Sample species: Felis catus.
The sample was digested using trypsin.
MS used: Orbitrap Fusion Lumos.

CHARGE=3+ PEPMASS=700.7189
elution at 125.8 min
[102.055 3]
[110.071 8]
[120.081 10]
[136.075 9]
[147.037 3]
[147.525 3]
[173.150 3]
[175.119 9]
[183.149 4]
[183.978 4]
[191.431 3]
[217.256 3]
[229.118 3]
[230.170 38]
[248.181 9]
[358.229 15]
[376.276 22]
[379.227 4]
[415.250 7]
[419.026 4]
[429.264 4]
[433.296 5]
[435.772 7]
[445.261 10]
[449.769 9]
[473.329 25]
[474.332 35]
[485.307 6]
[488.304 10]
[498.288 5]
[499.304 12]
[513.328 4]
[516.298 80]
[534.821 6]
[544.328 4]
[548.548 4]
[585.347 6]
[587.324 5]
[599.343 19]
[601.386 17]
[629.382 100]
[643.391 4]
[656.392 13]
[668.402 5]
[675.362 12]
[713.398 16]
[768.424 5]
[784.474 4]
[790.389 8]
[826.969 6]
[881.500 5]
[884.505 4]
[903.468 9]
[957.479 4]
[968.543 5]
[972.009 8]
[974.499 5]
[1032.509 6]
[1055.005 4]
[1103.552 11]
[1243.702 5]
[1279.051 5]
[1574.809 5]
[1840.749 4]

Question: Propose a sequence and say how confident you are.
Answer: (tmt)-NRDGLLVAELDLNLC(cam)R (high)

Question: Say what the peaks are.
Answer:
230.170  intact tag
599.343  b9 2+
713.398  b11 2+
675.362  y5
499.304  b7 2+
1103.552  y9
175.119  y1
449.769  b6 2+
903.468  y7
790.389  y6
826.969  b13 2+
1032.509  y8
534.821  b8 2+
768.424  b5-NH3
881.500  b6-NH3
102.055  E immonium

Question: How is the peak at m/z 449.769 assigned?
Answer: For m/z 449.769, the assignment is b6 2+: the first 6 residues (NRDGLL), charge 2+.

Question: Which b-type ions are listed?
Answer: b6, b7, b8, b9, b11 and b13.

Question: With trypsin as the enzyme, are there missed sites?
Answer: 1: after R2.

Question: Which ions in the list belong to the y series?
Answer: y1, y5, y6, y7, y8 and y9.